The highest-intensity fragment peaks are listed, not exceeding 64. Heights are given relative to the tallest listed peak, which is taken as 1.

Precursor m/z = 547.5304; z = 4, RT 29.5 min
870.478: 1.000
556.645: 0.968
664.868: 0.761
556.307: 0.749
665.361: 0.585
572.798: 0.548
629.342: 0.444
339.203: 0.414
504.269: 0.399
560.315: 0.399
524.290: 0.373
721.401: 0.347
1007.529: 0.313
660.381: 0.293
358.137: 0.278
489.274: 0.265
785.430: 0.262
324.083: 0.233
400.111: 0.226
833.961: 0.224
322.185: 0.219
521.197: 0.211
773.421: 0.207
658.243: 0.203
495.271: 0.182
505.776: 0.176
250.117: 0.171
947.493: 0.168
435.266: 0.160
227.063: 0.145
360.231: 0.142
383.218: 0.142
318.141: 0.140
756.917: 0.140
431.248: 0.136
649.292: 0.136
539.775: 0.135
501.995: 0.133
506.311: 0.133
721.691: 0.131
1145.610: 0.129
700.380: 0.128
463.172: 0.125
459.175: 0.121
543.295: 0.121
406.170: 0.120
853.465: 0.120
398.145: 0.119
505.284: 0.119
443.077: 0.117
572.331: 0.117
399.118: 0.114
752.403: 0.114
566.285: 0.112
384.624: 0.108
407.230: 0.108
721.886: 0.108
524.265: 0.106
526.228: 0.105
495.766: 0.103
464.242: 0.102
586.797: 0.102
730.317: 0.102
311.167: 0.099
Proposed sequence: DQNYPGAIAIHHPNVAEK[Carbamidomethyl]R, 0.60; else DQNYPGAIAIHHPNVAE[Carbamidomethyl]KR, 0.15
Marked peaks (best match):
360.231  y2+
489.274  y3+
560.315  y4+
773.421  y6+
870.478  y7+
1007.529  y8+
504.269  y8++
572.798  y9++
629.342  y10++
664.868  y11++
721.401  y12++
756.917  y13++
785.430  y14++
833.961  y15++
556.307  y15+++
358.137  b3+
521.197  b4+
495.271  y8-H2O++
227.063  b2-NH3+
658.243  b6-NH3+
311.167  PNV internal
318.141  YPG internal
322.185  AIH internal
339.203  PGAI internal
406.170  QNY internal
435.266  IAIH internal
556.645  y15+++ iso1

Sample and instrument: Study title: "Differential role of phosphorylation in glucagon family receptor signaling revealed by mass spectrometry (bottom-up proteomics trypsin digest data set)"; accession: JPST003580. Derived from Homo sapiens. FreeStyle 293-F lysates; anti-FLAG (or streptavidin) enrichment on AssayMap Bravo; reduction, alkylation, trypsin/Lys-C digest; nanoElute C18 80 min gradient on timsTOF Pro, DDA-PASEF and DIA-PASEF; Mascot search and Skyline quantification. Recorded for this sample: strain: FreeStyle 293-F; material: cells; treatment: vehicle (DMSO); time: 10 min. The proteins had been digested by trypsin.